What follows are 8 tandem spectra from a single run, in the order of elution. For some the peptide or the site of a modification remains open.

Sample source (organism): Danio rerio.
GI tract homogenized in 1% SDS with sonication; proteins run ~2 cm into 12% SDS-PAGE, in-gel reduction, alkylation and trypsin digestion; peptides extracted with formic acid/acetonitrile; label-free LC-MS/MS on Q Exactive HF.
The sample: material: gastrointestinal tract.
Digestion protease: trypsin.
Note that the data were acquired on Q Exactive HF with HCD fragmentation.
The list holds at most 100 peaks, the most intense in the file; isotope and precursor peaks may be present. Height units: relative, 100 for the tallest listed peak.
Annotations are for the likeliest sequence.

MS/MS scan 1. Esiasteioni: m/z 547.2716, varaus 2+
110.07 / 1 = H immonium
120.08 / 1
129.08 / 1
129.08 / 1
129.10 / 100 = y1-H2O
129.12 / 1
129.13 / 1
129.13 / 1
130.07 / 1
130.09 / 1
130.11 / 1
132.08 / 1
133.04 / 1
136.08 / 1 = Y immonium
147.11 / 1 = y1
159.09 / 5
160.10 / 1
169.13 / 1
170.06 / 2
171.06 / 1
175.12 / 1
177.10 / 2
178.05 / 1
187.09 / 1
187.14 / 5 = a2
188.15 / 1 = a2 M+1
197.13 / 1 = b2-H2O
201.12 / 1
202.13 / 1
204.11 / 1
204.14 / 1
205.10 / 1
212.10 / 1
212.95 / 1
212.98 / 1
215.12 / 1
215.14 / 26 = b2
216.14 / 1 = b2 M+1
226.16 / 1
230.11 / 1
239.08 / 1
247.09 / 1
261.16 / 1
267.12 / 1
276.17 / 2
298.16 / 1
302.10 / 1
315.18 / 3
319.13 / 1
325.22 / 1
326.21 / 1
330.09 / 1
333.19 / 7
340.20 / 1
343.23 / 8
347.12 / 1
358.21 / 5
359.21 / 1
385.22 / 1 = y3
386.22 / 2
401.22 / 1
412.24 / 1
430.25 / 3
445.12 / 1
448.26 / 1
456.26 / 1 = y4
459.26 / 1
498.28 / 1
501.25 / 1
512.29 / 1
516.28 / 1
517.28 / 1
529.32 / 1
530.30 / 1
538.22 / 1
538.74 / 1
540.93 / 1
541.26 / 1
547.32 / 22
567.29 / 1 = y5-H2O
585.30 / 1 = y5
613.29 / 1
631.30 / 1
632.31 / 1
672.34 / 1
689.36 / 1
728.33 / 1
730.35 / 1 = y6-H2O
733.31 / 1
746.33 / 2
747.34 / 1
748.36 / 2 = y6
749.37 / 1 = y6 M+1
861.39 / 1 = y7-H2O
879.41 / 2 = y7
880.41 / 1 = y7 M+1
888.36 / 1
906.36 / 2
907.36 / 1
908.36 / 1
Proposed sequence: TLMYEAHTK - more likely than not, 70%

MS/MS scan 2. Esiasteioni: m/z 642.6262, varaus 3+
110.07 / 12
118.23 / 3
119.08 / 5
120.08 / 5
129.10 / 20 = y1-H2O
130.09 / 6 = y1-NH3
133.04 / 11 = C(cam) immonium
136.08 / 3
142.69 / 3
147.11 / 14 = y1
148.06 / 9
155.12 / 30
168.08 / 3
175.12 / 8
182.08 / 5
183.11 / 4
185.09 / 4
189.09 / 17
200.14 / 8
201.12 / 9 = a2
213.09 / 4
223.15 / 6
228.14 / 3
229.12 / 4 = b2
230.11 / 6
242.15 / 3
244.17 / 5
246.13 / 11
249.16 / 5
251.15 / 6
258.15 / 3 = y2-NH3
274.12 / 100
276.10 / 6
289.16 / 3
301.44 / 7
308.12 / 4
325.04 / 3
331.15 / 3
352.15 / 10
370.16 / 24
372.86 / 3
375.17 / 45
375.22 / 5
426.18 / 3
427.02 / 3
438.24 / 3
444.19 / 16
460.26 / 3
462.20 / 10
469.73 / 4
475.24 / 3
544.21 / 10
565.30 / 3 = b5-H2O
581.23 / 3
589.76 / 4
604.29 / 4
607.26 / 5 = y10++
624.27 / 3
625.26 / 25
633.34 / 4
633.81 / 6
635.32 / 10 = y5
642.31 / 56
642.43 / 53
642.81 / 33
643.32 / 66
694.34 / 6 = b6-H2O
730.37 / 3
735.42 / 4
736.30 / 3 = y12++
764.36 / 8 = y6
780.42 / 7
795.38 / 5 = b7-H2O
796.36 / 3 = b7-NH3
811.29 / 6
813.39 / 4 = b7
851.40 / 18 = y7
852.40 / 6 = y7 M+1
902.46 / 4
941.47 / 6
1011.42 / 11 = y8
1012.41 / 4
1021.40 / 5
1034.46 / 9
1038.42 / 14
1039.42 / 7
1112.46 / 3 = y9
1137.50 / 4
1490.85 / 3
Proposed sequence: EVKPEETTC[+57.0215]SESC[+57.0215]LQK with an M+1 precursor - almost certain, 99%
Molecular formula: C77H129N21O32S2; Species: Danio rerio

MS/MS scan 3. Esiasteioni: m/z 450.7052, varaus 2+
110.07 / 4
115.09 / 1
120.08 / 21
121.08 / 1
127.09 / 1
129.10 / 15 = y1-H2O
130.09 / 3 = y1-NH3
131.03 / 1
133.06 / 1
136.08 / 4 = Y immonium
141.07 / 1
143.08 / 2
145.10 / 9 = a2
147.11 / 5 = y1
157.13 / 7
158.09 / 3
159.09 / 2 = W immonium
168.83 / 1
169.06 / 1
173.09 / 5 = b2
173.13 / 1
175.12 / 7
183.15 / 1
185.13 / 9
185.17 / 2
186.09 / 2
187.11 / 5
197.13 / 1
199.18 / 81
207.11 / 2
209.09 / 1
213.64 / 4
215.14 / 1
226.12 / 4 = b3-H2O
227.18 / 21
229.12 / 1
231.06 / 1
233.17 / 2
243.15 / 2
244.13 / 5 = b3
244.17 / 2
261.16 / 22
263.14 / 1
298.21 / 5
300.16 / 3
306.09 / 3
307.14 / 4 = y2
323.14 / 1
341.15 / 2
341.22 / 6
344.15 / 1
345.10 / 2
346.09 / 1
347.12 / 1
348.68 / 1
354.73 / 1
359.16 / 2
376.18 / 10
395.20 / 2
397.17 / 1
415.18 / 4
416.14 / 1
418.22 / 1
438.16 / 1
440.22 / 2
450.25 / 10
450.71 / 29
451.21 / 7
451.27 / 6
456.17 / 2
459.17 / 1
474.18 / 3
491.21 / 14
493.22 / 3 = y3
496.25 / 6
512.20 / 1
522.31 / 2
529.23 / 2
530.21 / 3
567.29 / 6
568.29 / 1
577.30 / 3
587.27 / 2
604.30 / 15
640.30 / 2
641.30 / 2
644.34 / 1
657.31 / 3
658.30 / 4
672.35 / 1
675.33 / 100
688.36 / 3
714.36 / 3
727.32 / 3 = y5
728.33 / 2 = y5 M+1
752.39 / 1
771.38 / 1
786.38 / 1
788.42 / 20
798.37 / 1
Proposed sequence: TAAYWC[+57.0215]K with an M+1 precursor - highly likely, 85%
Molecular formula: C41H58N10O11S; Species: Danio rerio

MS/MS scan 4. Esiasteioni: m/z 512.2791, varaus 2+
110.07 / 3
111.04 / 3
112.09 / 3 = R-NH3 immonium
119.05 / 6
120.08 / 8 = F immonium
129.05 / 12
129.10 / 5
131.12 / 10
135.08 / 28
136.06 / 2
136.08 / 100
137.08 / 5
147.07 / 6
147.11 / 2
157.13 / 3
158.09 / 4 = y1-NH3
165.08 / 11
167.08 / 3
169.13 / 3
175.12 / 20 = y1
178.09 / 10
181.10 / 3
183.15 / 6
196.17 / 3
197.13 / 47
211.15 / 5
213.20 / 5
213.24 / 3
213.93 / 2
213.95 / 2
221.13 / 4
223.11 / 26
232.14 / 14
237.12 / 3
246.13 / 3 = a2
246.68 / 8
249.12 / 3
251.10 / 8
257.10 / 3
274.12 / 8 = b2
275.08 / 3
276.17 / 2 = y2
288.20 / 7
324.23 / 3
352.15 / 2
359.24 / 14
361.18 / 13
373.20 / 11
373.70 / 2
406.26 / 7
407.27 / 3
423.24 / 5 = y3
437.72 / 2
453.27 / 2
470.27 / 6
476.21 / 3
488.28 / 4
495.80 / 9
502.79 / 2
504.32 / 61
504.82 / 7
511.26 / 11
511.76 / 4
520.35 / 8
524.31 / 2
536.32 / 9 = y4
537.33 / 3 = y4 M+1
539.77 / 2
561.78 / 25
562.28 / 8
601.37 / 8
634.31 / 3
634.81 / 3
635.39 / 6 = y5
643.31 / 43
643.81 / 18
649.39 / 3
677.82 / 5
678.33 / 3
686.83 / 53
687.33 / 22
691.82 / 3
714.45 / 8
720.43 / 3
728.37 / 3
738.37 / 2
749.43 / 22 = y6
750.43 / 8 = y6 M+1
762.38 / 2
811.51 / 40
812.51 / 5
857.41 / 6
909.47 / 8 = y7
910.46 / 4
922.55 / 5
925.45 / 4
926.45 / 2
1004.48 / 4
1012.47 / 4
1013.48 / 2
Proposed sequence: LC[+57.0215]NVLFTR with an M+1 precursor - highly likely, 90%
Molecular formula: C45H75N13O12S; Species: Danio rerio

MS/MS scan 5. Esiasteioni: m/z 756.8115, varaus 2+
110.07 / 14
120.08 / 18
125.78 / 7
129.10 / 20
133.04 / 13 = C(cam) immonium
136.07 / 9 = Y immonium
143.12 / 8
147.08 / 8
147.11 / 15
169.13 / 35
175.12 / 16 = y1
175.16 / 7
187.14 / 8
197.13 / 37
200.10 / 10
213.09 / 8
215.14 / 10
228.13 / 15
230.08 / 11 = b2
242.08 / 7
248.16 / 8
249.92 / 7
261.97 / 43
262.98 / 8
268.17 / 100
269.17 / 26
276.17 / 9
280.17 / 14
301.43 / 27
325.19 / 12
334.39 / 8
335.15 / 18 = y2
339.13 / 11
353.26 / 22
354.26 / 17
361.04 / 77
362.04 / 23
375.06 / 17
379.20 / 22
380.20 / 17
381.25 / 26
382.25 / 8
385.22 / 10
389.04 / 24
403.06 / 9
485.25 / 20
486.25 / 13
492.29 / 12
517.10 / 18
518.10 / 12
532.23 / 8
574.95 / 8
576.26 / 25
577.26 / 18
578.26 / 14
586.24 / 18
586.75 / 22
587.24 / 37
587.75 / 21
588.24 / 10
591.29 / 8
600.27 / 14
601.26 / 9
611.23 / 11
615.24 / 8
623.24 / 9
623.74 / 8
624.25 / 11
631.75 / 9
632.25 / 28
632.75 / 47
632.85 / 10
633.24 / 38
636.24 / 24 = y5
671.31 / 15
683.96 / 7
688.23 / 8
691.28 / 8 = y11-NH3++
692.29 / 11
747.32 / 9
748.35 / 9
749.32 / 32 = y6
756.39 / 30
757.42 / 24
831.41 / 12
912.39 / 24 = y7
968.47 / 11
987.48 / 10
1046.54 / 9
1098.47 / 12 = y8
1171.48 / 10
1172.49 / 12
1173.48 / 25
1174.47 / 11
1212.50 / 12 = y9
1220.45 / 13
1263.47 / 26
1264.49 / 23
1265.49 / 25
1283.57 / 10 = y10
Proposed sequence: NDANWYLGEDC[+57.0215]R - highly likely, 90%
Molecular formula: C63H89N19O23S; Species: Danio rerio

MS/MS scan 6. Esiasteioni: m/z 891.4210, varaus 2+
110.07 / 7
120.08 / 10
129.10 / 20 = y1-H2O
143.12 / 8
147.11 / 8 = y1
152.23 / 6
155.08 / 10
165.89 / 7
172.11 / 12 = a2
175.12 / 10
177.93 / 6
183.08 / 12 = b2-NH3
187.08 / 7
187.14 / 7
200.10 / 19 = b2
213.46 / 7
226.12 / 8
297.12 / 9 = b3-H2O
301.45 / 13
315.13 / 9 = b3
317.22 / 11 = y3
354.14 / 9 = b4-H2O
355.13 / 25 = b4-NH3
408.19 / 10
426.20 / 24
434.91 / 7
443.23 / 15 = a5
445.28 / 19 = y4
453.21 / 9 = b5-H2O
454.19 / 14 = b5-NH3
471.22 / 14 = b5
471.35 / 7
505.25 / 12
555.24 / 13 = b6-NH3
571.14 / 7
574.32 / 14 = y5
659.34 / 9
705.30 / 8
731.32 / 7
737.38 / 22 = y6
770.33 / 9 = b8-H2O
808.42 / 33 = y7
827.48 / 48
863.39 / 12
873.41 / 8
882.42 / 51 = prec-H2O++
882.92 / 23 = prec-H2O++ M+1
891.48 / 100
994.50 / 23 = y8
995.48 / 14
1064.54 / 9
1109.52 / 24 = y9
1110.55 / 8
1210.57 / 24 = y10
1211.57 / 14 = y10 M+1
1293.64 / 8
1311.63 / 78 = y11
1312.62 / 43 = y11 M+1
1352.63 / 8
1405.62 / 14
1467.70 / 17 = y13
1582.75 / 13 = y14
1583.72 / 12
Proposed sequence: QADGVTTDWAYEQGIK - almost certain, 99%
Molecular formula: C78H116N20O28; Species: Danio rerio

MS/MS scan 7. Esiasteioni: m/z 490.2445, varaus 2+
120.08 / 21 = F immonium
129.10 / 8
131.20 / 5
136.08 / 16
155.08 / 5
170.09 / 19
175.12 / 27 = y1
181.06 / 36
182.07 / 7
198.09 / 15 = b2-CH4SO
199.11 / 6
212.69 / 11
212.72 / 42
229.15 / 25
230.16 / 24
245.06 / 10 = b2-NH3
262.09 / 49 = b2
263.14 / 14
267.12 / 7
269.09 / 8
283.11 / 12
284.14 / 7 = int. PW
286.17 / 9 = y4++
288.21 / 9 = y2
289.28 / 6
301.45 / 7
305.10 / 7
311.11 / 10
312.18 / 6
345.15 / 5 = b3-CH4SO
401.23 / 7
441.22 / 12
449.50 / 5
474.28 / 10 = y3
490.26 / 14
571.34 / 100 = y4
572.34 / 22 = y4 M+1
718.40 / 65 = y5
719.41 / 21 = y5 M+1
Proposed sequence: NM[+15.9949]FPWLR - almost certain, 99%
Molecular formula: C46H66N12O10S

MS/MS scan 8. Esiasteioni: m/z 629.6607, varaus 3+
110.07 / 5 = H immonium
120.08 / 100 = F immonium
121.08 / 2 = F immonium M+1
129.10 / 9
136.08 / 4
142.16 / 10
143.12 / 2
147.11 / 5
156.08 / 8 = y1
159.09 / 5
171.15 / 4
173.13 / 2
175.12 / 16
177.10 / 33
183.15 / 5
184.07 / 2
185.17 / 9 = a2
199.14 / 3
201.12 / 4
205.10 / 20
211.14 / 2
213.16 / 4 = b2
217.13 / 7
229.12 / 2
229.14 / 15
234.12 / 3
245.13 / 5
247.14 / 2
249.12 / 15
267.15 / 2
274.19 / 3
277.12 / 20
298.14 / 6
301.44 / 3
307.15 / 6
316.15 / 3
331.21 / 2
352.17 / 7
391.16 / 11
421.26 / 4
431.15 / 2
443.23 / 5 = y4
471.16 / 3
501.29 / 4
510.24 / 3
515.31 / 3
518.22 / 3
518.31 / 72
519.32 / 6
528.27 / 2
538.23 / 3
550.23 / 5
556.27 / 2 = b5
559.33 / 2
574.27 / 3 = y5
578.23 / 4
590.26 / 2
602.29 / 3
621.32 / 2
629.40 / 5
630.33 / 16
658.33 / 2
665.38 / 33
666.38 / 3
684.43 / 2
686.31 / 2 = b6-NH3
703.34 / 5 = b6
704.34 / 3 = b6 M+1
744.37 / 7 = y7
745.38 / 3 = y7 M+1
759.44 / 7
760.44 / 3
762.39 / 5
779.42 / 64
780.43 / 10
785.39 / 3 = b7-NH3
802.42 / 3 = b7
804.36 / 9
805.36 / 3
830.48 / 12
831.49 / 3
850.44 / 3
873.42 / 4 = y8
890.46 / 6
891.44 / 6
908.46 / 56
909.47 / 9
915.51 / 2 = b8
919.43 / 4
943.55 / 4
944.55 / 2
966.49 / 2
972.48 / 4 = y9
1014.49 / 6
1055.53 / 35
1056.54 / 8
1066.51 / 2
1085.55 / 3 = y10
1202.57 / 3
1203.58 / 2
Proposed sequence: VINDNFVIVEGLMSTVH - highly likely, 90%
Molecular formula: C84H135N21O26S; Species: Danio rerio